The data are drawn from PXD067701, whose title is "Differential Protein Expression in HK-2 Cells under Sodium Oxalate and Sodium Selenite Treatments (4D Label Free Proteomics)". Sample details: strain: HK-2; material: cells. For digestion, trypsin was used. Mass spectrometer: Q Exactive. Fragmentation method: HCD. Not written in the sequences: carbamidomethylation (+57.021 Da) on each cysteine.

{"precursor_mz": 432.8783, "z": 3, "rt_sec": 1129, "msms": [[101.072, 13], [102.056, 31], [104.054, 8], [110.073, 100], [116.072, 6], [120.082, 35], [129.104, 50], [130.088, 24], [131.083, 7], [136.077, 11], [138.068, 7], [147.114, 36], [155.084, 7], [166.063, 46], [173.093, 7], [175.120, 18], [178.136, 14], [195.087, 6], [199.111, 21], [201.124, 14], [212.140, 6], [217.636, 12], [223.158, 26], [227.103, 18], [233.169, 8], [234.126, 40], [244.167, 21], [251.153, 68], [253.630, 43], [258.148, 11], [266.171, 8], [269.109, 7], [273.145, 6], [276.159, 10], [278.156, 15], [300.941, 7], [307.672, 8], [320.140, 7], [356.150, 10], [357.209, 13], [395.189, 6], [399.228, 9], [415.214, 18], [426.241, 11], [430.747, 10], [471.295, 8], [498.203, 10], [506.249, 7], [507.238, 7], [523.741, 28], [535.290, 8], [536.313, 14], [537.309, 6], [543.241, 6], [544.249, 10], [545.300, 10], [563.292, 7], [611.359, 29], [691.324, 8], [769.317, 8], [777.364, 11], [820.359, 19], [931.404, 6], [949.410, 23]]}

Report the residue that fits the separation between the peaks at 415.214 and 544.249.
That is a gap of 129.035, so it matches glutamate (E) (residue mass 129.043).

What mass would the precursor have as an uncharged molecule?
The expression (m/z − 1.00728) × 3 evaluates to 1295.613 Da.

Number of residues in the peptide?
10 residues long.

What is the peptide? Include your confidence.
LHPEEFEHMK
Est. probability: 0.99

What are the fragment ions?
102.056 E immonium; 104.054 M immonium; 110.073 H immonium; 120.082 F immonium; 129.104 y1-H2O; 130.088 y1-NH3; 147.114 y1; 223.158 a2; 251.153 b2; 278.156 y2; 415.214 y3; 523.741 y8++; 544.249 y4; 691.324 y5; 769.317 internal-PEEFEH; 820.359 y6; 931.404 y7-H2O; 949.410 y7

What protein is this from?
Reticulocalbin-1 (RCN1, Q15293), residues 195 to 204.

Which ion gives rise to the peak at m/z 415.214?
At m/z 415.214: y3, corresponding to the last 3 residues (HMK), charge 1+.